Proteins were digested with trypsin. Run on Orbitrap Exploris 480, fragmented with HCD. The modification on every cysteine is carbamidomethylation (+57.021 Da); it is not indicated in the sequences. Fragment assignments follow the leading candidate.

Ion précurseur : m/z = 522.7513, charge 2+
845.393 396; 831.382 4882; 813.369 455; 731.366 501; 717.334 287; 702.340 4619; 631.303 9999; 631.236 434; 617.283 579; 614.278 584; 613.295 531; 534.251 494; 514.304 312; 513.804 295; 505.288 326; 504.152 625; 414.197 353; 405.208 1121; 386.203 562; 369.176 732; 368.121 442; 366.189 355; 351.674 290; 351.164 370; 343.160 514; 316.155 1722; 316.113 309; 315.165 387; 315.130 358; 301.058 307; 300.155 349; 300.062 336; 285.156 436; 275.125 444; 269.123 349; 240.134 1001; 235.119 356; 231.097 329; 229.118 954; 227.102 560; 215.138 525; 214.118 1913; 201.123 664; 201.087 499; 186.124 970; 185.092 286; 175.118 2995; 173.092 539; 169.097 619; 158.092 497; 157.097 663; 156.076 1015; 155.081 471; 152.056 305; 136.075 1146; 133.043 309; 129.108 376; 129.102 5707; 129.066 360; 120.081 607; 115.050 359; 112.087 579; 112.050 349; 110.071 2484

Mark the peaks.
175.118,y1 +R
405.208,y3 +TE
534.251,y4 +E
631.303,y5 +P
316.155,y5^2+
315.130,b3 +NEA
414.197,b4 +V
158.092,y1-17
613.295,y5-18
614.278,y5-17
386.203,a4
300.155,EAV internal
112.087,imm(R-17)

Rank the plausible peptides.
NEAVPETER, secure, 98%

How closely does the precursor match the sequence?
By calculation the m/z is 522.7515, which means an error of -0.3 ppm.

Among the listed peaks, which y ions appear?
y1, y3, y4 and y5.